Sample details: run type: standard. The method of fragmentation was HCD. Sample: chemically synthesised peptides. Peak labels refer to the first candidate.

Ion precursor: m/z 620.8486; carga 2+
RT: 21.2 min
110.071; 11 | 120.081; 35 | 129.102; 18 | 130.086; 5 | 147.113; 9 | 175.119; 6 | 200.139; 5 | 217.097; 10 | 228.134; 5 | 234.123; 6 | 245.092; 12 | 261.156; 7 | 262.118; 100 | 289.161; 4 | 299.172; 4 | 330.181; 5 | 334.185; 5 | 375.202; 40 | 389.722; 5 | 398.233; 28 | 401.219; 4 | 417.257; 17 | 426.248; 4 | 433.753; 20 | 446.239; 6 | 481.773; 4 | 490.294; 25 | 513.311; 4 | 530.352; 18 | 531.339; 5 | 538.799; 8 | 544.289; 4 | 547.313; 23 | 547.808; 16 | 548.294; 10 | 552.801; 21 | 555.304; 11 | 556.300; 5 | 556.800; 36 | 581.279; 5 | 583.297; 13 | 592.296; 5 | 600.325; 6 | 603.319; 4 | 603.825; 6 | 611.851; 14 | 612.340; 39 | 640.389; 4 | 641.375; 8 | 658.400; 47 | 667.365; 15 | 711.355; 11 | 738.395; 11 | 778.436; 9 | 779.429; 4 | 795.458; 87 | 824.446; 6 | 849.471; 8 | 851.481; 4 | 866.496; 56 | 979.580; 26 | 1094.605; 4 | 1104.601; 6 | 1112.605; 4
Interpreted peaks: 147.11 y1 +K; 261.16 y2 +N; 417.26 y3 +R; 658.40 y5 +QI; 795.46 y6 +H; 398.23 y6 2+; 866.50 y7 +A; 433.75 y7 2+; 979.58 y8 +L; 490.29 y8 2+; 547.31 y9 2+ +N; 262.12 b2 +FN; 375.20 b3 +L; 446.24 b4 +A; 583.30 b5 +H; 711.36 b6 +Q; 824.45 b7 +I; 129.10 y1-H2O; 130.09 y1-NH3; 513.31 y4-NH3; 641.38 y5-NH3; 778.44 y6-NH3; 389.72 y6-NH3 2+; 849.47 y7-NH3; 245.09 b2-NH3; 481.77 b8-H2O 2+; 234.12 a2; 555.30 a5; 612.34 p-NH3 2+; 200.14 internal-NL-CO; 228.13 internal-NL; 299.17 internal-NLA; 110.07 immonium H; 120.08 immonium F
Proposed peptide: FNLAHQIRNK 99%
Modifications: none
Elemental formula: C55H89N19O14
Monoisotopic mass: 1239.6836 Da
Precursor mass error: -0.8 ppm
Matched intensity: 74%
Backbone bonds with an ion: 9 of 9
Order not fixed by the main ion series: none